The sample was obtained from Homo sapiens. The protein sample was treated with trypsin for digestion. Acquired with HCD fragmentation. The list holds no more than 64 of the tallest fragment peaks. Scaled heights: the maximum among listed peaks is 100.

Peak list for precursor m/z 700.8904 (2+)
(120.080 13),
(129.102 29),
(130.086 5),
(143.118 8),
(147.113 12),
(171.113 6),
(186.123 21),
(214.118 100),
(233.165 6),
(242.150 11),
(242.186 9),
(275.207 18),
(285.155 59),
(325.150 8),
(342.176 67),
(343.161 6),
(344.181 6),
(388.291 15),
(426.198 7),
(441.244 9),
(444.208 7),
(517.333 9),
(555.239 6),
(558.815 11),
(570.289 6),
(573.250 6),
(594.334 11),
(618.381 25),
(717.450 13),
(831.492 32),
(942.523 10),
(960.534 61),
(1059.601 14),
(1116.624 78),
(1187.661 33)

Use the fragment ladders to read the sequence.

In neutral form, the 2+ precursor at m/z 700.8904 has a mass of 1399.766 Da.

From a start of water plus a proton (19.018), the y ions read from the C-terminal end:
y1 147.113: +128.095 = K
y2 275.207: +128.094 = K
y3 388.291: +113.084 = L/I
y4 517.333: +129.042 = E
y5 618.381: +101.048 = T
y6 717.450: +99.069 = V
y7 831.492: +114.042 = N
y8 960.534: +129.042 = E
y9 1059.601: +99.067 = V
y10 1116.624: +57.023 = G
y11 1187.661: +71.037 = A
Mass difference, last y ion to MH+: 213.11 = tentatively G + R, or N + V, order unknown

We read the b series from the N-terminus, starting from a proton (1.007):
b2 214.118: +213.111 = tentatively G + R, or N + V, order unknown
b3 285.155: +71.037 = A
b4 342.176: +57.021 = G
b5 441.244: +99.068 = V
b6 570.289: +129.045 = E

Reading, N- to C-terminus: {213.111}AGVENVTELKK (unresolved stretches are given as masses). Read L as L or I.

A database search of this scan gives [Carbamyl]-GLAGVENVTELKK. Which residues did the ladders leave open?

[Carbamyl]-GL accounts for the 213.111 gap (calc. 213.111).
Calculated mass 1399.767 Da; observed 1399.766 Da.

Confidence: 0.99
Peak identities: 147.113 = y1; 275.207 = y2; 388.291 = y3; 517.333 = y4; 618.381 = y5; 717.450 = y6; 831.492 = y7; 960.534 = y8; 1059.601 = y9; 1116.624 = y10; 558.815 = y10 2+; 1187.661 = y11; 594.334 = y11 2+; 214.118 = b2; 285.155 = b3; 342.176 = b4; 441.244 = b5; 570.289 = b6; 129.102 = y1-H2O; 130.086 = y1-NH3; 942.523 = y8-H2O; 186.123 = a2; 242.150 = LAG internal; 242.186 = LK internal; 325.150 = VEN-H2O internal; 343.161 = VEN internal; 344.181 = TEL internal; 444.208 = ENVT internal